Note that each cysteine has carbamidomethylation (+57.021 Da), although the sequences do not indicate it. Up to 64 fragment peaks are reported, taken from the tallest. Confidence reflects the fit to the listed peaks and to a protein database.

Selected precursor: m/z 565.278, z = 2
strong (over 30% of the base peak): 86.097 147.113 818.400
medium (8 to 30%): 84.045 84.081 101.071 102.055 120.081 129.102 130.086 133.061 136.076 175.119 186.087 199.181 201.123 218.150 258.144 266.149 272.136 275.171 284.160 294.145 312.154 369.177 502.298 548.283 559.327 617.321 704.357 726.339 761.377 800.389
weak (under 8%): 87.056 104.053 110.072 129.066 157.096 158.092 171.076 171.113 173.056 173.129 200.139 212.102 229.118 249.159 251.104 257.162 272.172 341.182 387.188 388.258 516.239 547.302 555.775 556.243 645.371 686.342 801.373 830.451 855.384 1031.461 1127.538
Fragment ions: {"a1": 84.05, "immonium K-NH3": 84.08, "immonium L/I": 86.10, "immonium N": 87.06, "immonium Q": 101.07, "y1-H2O": 129.10, "y1-NH3": 130.09, "y1": 147.11, "a2": 171.08, "internal-IG": 171.11, "internal-SI-CO": 173.13, "internal-SI": 201.12, "y2-H2O": 257.16, "y2-NH3": 258.14, "y2": 275.17, "a3": 284.16, "b3-H2O": 294.15, "b3": 312.15, "a4": 341.18, "b4": 369.18, "y3": 388.26, "y4": 502.30, "y5": 617.32, "y6-H2O": 686.34, "y6": 704.36, "y7": 761.38, "y8-H2O": 800.39, "y8-NH3": 801.37, "y8": 818.40, "b9": 855.38}
Top candidate: (-17.03)-QSIGGSDNLQK
How sure: 99%
Theoretical neutral mass: 1128.5411 Da
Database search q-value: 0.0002
Measured neutral mass: 1128.541 Da
Order taken from the database: Q1-I3

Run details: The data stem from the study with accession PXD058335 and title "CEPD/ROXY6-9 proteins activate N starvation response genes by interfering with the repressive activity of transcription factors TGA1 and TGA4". Origin (species): Arabidopsis thaliana. Sample details: strain: Col-0; material: root; treatment: biotin 150 µM, 1 h; extract: streptavidin pull-down of biotinylated proteins. Cleavage enzyme: trypsin. Mass spectrometer used: Q Exactive HF. The software merged each recognised isotope cluster into one peak at charge 1.